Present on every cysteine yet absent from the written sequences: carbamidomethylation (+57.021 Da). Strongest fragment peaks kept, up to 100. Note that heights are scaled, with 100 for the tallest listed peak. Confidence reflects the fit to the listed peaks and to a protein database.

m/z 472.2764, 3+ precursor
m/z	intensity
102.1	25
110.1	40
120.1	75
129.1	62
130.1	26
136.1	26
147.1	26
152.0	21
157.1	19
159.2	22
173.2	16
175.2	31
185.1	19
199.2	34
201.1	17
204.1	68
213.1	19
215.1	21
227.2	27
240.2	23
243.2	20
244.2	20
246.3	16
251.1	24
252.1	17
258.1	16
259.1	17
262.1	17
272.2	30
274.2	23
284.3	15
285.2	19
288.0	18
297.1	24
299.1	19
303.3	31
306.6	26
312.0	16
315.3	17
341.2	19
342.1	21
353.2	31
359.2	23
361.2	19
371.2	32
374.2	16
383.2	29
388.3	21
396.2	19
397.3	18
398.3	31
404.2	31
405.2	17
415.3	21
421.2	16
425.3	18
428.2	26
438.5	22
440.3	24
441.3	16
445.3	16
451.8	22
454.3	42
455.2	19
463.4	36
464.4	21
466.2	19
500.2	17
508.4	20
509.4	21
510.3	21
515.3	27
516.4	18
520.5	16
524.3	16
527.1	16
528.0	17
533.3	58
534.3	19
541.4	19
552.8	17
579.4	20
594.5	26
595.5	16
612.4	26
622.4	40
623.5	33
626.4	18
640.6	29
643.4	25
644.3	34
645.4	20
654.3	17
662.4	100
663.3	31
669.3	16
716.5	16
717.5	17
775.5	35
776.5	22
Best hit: EKLLGVLEETVGK
Match confidence: confident
Not ruled out: none
Cleavages seen: 11 of 12
Source protein: Cyclic nucleotide-binding domain-containing protein (TGME49_295850, A0A125YQM1)
Residues whose order the peaks leave open: L4-G5
Peaks accounted for:
m/z 662.4: y6
m/z 204.1: y2
m/z 129.1: y1-H2O
m/z 533.3: y5
m/z 775.5: y7
m/z 371.2: b3
m/z 303.3: y3
m/z 663.3: y6 iso1
m/z 404.2: y4
m/z 515.3: y5-H2O
m/z 147.1: y1
m/z 102.1: a1
m/z 643.4: y12²⁺
m/z 240.2: b2-H2O
m/z 776.5: y7 iso1
m/z 388.3: y7²⁺
m/z 579.4: y11²⁺
m/z 541.4: b5
m/z 534.3: y5 iso1
m/z 285.2: y3-H2O
m/z 524.3: b5-NH3
m/z 258.1: b2

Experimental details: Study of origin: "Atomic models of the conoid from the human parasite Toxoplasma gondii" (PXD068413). The sample under study is from Toxoplasma gondii. Digestion of the proteins employed trypsin. Mass spectrometer: Orbitrap Eclipse. Fragment m/z values are accurate only to about 0.5.